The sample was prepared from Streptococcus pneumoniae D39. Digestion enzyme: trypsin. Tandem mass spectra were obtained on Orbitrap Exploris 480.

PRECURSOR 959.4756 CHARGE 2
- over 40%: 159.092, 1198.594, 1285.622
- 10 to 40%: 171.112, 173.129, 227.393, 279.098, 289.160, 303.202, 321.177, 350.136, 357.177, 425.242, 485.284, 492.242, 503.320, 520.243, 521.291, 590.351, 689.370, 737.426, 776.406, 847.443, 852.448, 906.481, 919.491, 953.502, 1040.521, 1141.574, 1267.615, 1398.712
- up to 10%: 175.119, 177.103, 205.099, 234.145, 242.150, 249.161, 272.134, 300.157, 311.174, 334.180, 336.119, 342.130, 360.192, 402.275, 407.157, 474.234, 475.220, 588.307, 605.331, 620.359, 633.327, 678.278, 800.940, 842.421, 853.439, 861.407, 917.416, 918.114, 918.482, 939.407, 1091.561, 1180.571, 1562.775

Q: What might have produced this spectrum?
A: GLADYLSGTSTDFSTVGVK - 99%

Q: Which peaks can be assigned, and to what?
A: y3 at 303.202, y4 at 402.275, y5 at 503.320, y6 at 590.351, y7 at 737.426, y8 at 852.448, y9 at 953.502, y10 at 1040.521, y11 at 1141.574, y12 at 1198.594, y13 at 1285.622, y14 at 1398.712, b2 at 171.112, b3 at 242.150, b4 at 357.177, b5 at 520.243, b6 at 633.327, y12-H2O at 1180.571, y13-H2O at 1267.615, a5 at 492.242, a6 at 605.331, internal DY at 279.098, internal LAD at 300.157, internal ADY at 350.136

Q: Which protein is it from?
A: Oligopeptide-binding protein AmiA (amiA, P18791), residues 145 to 163.

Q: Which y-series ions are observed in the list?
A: y3, y4, y5, y6, y7, y8, y9, y10, y11, y12, y13 and y14.

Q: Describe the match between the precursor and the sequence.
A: Compared with the calculated m/z (959.4756), the error amounts to 0.0 ppm.

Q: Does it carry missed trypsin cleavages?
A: Zero missed sites.